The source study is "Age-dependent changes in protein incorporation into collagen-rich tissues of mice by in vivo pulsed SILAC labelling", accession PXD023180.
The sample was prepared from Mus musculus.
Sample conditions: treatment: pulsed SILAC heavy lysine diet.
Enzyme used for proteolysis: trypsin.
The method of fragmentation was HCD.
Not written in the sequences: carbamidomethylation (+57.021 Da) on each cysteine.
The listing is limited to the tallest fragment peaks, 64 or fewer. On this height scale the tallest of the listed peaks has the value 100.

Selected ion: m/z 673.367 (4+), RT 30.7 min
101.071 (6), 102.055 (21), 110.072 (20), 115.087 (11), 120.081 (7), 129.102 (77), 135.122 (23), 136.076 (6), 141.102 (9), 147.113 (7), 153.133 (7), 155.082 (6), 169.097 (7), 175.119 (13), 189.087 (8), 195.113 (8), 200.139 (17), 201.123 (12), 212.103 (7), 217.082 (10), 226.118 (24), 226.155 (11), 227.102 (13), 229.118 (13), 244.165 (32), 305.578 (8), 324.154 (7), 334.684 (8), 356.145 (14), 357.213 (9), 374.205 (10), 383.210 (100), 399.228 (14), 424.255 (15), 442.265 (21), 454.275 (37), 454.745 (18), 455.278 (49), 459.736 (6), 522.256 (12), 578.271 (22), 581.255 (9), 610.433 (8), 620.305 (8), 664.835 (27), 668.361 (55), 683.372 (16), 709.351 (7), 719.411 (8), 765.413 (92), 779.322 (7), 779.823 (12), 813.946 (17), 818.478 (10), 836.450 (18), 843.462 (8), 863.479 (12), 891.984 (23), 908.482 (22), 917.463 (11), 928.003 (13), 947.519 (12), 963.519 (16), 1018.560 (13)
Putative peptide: AKKPEEPQPPPKAVEVEAPPEPTPK (confidence 99%)
Molecular formula: C122H196N30O38 | Cleavages seen: 12 of 24 | Protein: Titin (Ttn, A2ASS6) | Position in protein: 12763-12787
Identified fragments:
383.210: y7++
765.413: y7+
129.102: y1-H2O+
668.361: y6+
244.165: y2+
226.118: internal PQ
891.984: y17++
908.482: b8+
442.265: y4+
102.055: imm E
454.745: b8++
836.450: y8+
200.139: b2+
813.946: b15++
963.519: b18++
683.372: b6+
424.255: y4-H2O+
356.145: internal PEE
227.102: internal PE
229.118: internal VE
928.003: b17++
201.123: internal VE-CO
522.256: internal PPEPT
863.479: b16++
226.155: y2-H2O+
374.205: y7-H2O++
141.102: internal AP-CO
581.255: internal PEEPQ
843.462: y16++
195.113: internal PP
334.684: y6++
324.154: internal PPE
147.113: y1+
169.097: internal AP
101.071: imm Q